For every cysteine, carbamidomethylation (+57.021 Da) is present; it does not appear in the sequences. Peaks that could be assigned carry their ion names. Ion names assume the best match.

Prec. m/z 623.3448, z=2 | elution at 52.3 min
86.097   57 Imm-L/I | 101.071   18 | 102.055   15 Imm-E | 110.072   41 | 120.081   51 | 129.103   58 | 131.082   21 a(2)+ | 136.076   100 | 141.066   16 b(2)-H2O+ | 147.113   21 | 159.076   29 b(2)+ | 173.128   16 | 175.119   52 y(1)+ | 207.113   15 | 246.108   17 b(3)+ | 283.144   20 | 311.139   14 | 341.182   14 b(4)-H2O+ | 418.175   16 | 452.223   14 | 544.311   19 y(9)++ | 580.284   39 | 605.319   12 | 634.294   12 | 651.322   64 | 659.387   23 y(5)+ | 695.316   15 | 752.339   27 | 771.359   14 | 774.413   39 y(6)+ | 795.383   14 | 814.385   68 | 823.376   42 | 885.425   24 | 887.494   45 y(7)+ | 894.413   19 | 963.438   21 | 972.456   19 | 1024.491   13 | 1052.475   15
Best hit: SASILDKEINR
Posterior probability: 99%
Molecular formula: C52H92N16O19; Monoisotopic mass: 1244.6725 Da; Backbone bonds with an ion: 6 of 10; Species: Homo sapiens; Measured neutral mass: 1244.675 Da; Stretches of unproven order: S1-A2, K7-N10

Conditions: Sample: Homo sapiens. Enzyme: trypsin. Fragmentation by HCD; spectra measured on Q Exactive HF.